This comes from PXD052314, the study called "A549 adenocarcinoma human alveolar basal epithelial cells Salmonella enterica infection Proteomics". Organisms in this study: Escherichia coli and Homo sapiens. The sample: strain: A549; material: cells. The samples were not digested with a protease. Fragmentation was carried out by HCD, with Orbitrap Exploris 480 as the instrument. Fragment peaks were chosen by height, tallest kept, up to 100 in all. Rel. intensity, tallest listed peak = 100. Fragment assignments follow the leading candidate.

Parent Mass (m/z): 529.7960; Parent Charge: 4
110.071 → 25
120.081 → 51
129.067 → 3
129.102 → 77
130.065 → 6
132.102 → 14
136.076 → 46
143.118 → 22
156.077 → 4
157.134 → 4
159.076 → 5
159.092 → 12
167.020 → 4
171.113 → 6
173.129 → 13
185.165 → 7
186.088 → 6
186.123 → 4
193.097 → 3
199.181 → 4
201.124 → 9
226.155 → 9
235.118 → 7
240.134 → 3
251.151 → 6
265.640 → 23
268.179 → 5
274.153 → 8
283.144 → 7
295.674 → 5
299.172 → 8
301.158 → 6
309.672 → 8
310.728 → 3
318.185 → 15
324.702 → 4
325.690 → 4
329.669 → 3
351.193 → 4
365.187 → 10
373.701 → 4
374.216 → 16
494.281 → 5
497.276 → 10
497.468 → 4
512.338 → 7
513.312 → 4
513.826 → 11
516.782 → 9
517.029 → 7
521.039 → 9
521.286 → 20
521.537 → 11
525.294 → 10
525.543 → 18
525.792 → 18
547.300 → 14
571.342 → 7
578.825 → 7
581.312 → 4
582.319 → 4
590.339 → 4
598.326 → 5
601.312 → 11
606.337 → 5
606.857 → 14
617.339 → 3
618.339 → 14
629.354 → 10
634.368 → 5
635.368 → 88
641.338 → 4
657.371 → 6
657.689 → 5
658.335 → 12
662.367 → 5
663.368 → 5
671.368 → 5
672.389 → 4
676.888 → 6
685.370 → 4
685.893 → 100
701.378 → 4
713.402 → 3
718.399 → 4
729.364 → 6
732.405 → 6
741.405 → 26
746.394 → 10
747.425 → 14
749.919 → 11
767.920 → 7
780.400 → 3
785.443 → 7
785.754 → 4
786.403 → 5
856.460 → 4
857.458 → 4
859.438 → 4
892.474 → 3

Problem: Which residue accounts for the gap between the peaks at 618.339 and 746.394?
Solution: Subtraction gives 128.055, which matches the residue mass of glutamine (Q) (128.059).

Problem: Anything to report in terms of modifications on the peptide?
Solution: No modifications to list.

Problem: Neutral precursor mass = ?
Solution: Using (m/z − 1.00728) × 4, the mass is 2115.155 Da.

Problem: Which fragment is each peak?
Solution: 685.893 -> y12^2, 635.368 -> y11^2, 120.081 -> F immonium, 741.405 -> y13-NH3^2, 265.640 -> b4-NH3^2, 525.792 -> precursor-NH3^4 13C, 525.543 -> precursor-NH3^4, 547.300 -> b4, 606.857 -> y10^2, 132.102 -> y1, 618.339 -> b5, 513.826 -> y8^2, 749.919 -> y13^2, 601.312 -> b5-NH3, 525.294 -> precursor-H2O^4, 746.394 -> b6, 365.187 -> b6-NH3^2, 309.672 -> b5^2, 274.153 -> b4^2, 785.443 -> y14^2, 571.342 -> y9^2, 676.888 -> y12-H2O^2, 301.158 -> b5-NH3^2, 729.364 -> b6-NH3, 663.368 -> y17^3, 662.367 -> b17^3, 268.179 -> b2-NH3, 159.076 -> int TG, 373.701 -> b6^2, 590.339 -> a5, 718.399 -> a6, 129.067 -> int GA

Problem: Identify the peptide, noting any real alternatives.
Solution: KRFDAQTGADREVQRILL (almost certain)